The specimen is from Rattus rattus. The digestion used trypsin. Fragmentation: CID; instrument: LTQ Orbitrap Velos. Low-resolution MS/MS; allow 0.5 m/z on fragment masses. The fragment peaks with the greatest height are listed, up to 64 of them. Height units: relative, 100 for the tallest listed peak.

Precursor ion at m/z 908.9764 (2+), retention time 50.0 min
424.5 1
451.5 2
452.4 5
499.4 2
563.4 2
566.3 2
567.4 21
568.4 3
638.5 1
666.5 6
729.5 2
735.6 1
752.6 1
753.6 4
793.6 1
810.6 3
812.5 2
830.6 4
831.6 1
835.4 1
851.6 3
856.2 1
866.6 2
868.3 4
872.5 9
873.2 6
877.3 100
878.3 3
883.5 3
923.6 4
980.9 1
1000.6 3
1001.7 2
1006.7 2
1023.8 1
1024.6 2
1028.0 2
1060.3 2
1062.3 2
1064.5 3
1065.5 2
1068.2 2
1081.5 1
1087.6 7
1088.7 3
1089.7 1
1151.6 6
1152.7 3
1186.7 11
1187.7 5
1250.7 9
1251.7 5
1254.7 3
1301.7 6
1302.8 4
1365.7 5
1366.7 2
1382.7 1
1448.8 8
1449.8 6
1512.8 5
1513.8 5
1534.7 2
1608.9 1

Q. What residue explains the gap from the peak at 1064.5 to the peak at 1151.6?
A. Gap: 87.1 | Match: serine (S) | Residue mass: 87.0

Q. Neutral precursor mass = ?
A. 1815.938 Da, where the mass equals 2 times (m/z − 1.00728).

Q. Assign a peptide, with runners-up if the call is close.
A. (+304.21)-FDVSGLTTEQM(+15.99)LR
Probability: 99%

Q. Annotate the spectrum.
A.
ion	m/z
b2	567.4
y11	1250.7
b3	666.5
y10	1151.6
b11-NH3	1512.8
b1	452.4
y11 M+1	1251.7
b11-NH3 M+1	1513.8
b4	753.6
b6	923.6
b2 M+1	568.4
y10 M+1	1152.7
y9	1064.5
b9	1254.7
b5	810.6
y4	563.4
y9 M+1	1065.5
b7	1024.6